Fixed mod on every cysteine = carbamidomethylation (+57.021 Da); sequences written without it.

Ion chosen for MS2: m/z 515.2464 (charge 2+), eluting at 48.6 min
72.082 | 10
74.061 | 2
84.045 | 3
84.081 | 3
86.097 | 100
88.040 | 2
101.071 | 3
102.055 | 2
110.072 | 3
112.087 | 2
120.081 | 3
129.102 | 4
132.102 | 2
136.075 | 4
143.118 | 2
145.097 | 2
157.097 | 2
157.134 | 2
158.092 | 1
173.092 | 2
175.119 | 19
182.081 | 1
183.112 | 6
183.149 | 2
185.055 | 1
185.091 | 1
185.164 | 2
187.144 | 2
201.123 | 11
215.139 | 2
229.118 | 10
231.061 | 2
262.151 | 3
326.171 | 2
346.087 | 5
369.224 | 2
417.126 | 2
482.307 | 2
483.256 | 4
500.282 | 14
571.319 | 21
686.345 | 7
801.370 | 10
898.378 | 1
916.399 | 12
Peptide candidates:
#1 IDDDAPLDR	99%
Formula: C42H68N12O18
Precursor error: +0.8 ppm
Matched intensity: 75%
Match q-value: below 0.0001
Source protein: Alcohol dehydrogenase 8b isoform X1 (adh8b, A0AC58H0Q9)
Location: 162-170
Taxon: Danio rerio
Peak annotations:
- 86.097: imm(L/I)
- 88.040: imm(D)
- 112.087: imm(R-NH3)
- 158.092: y1-NH3
- 175.119: y1
- 201.123: a2
- 229.118: b2
- 231.061: DD internal
- 326.171: PLD internal
- 346.087: DDD internal
- 417.126: DDDA internal
- 483.256: y4-NH3
- 500.282: y4
- 571.319: y5
- 686.345: y6
- 801.370: y7
- 916.399: y8

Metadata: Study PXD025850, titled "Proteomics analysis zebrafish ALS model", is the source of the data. Organism(s): Danio rerio. Conditions of this sample: material: whole larvae; time: 6 days post fertilization. Digestion was done with trypsin. Spectrometer: Q Exactive.